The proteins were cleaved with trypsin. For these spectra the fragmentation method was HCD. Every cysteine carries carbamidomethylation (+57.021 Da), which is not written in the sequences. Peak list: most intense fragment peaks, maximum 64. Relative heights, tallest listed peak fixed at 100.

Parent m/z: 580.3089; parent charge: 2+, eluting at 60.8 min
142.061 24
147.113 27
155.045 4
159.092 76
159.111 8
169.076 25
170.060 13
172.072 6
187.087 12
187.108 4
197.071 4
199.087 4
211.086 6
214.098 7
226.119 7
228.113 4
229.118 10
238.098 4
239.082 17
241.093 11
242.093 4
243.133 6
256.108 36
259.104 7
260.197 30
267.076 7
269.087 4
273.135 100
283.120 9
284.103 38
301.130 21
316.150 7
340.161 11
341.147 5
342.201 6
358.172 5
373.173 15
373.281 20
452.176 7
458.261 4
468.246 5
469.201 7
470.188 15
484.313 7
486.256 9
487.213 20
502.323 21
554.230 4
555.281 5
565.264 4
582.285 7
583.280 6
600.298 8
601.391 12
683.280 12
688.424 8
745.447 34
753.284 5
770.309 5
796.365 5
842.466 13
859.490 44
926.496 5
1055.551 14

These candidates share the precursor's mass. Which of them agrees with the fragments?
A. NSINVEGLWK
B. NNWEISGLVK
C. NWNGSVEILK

C
The matched b and y ions number 1 for A, 2 for B and 9 for C.

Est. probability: 99%
Interpreted peaks:
* 147.113 = y1+
* 260.197 = y2+
* 373.281 = y3+
* 502.323 = y4+
* 601.391 = y5+
* 688.424 = y6+
* 745.447 = y7+
* 859.490 = y8+
* 301.130 = b2+
* 484.313 = y4-H2O+
* 842.466 = y8-NH3+
* 283.120 = b2-H2O+
* 284.103 = b2-NH3+
* 770.309 = b7-NH3+
* 273.135 = a2+
* 159.111 = internal-SV-CO
* 172.072 = internal-NG
* 187.108 = internal-SV
* 229.118 = internal-VE
* 241.093 = internal-NGS-H2O
* 243.133 = internal-EI
* 259.104 = internal-NGS
* 316.150 = internal-SVE
* 342.201 = internal-VEI
* 358.172 = internal-NGSV
* 373.173 = internal-GSVE
* 159.092 = imm W